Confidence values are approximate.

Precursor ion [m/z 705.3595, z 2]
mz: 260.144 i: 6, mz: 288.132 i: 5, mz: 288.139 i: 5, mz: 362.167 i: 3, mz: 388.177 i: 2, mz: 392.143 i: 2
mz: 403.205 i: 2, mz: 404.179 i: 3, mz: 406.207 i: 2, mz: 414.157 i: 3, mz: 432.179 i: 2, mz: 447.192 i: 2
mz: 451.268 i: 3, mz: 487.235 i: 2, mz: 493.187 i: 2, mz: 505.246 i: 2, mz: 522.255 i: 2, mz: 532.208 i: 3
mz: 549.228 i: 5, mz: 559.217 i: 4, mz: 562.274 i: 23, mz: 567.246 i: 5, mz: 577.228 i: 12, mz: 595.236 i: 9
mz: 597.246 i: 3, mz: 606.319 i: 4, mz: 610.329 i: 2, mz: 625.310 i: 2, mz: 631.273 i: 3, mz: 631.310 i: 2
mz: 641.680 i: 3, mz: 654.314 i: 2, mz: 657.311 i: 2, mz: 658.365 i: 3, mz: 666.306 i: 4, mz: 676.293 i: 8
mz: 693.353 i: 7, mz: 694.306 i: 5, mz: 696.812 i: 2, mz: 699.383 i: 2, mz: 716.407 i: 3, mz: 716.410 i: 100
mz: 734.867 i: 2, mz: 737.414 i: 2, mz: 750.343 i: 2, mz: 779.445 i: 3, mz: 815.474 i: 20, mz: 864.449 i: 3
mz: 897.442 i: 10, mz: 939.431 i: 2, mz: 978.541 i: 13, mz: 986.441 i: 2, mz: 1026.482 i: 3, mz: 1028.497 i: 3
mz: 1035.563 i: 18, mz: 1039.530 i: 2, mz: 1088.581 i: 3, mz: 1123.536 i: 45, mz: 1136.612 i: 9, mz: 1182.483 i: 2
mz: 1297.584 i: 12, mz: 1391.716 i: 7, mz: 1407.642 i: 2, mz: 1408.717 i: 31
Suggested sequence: SGETGYVPPAYLR (high)
Modified residues: none; Molecular formula: C64H96N16O20; Precursor mass error: +4.1 ppm; Cleavages seen: 6 of 12; From protein: NCK-interacting protein with SH3 domain (NCKIPSD, Q9NZQ3); Organism: Homo sapiens; Precursor neutral mass: 1408.704 Da; Residues the ladder does not order: S1-E3, P8-A10, Y11-R13
Identified fragments: y6 at 716.41, y7 at 815.47, y9 at 1035.56, y8 at 978.54, b6-H2O at 577.23, y10 at 1136.61, b6 at 595.24, b7-H2O at 676.29, b7 at 694.31, a7 at 666.31, y3 at 451.27, y6-NH3 at 699.38

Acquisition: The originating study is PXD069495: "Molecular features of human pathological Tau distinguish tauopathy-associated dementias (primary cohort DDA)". Species of origin: Homo sapiens. Conditions of this sample: material: cerebral cortex; clinical group: chronic traumatic encephalopathy; extract: sarkosyl-insoluble fraction. For digestion, trypsin was used. The peptides were measured on timsTOF Pro.